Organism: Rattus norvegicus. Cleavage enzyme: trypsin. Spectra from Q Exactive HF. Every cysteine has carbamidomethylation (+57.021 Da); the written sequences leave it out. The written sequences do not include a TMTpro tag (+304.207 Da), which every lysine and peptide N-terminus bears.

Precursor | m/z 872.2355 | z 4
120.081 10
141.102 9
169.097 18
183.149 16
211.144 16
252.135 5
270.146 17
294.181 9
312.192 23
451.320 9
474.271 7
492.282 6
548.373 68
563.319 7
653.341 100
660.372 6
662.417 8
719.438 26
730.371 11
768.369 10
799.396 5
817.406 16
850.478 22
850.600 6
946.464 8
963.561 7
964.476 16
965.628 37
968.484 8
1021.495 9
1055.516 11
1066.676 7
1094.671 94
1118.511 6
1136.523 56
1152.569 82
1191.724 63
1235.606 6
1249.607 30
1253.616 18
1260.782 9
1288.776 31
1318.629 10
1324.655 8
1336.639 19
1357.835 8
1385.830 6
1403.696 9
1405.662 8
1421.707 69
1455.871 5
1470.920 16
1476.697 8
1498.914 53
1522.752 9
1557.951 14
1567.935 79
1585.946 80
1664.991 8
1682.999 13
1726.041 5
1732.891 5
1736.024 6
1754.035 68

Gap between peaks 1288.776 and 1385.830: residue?
The residue mass of proline (P) is 97.053, which matches the gap of 97.054.

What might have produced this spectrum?
IKDEPPPLSPAPLTPATPSSLDPFFSR
Probability correct: 99%

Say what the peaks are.
653.341 (y5) | 768.369 (y6 +D) | 968.484 (y8 +SL) | 1055.516 (y9 +S) | 1152.569 (y10 +P) | 1253.616 (y11 +T) | 1324.655 (y12 +A) | 1421.707 (y13 +P) | 1522.752 (y14 +T) | 1732.891 (y16 +PL) | 850.600 (b2 +IK) | 965.628 (b3 +D) | 1094.671 (b4 +E) | 1191.724 (b5 +P) | 1288.776 (b6 +P) | 1385.830 (b7 +P) | 1498.914 (b8 +L) | 1585.946 (b9 +S) | 1682.999 (b10 +P) | 1754.035 (b11 +A) | 1235.606 (y11-H2O) | 1403.696 (y13-H2O) | 1567.935 (b9-H2O) | 1664.991 (b10-H2O) | 1736.024 (b11-H2O) | 1066.676 (a4) | 1260.782 (a6) | 1357.835 (a7) | 1470.920 (a8) | 1557.951 (a9) | 1726.041 (a11) | 141.102 (internal PA-CO) | 169.097 (internal PA) | 183.149 (internal PL-CO) | 211.144 (internal PL) | 252.135 (internal TPA-H2O) | 270.146 (internal TPA) | 294.181 (internal PLT-H2O) | 312.192 (internal PLT) | 492.282 (internal PPPLS) | 563.319 (internal PPLSPA) | 120.081 (immonium F)

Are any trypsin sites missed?
Count: 1. Location: after K2.